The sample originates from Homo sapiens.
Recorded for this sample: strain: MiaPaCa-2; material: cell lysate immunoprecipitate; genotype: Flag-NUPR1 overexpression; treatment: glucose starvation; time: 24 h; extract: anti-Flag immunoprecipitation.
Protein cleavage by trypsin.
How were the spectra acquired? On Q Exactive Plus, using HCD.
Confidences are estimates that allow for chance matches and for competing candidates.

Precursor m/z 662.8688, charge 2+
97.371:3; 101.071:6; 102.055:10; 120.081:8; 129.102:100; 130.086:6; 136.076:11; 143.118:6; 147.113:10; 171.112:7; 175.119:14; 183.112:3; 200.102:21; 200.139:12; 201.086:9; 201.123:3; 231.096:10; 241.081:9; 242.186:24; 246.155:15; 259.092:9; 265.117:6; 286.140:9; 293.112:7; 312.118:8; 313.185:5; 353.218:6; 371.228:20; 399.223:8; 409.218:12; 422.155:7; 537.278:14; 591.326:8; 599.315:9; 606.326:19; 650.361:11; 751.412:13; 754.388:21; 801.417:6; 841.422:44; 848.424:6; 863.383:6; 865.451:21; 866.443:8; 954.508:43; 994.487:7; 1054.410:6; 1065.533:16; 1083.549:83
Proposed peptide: LKELSYMVVSR - confident
Mods: none; Formula: C59H101N15O17S; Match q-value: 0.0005; Neutral mass: 1323.723 Da
Marked peaks: 102.06 [imm. E], 136.08 [imm. Y], 175.12 [y1], 183.11 [int LS-H2O], 201.12 [int LS], 242.19 [b2], 353.22 [b3-H2O], 371.23 [b3], 591.33 [y5], 606.33 [y10 2+], 754.39 [y6], 841.42 [y7], 848.42 [b7-NH3], 865.45 [b7], 954.51 [y8], 1065.53 [y9-H2O], 1083.55 [y9]